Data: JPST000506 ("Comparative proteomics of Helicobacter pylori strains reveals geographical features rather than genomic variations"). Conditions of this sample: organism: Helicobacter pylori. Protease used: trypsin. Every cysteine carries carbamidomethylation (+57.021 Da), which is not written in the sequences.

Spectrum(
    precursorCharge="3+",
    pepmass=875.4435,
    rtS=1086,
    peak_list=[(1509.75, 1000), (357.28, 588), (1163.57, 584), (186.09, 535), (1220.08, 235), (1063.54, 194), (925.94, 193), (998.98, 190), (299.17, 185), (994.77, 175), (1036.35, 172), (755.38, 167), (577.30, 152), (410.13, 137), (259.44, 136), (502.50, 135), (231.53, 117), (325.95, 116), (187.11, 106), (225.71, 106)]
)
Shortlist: {"NALSDGANMLKPDELEHLVADMLK": "tentative"}
Assigned peaks: b2 at 186.09; b3 at 299.17; y5 at 577.30; y13++ at 755.38; y21++ at 1163.57; y13 at 1509.75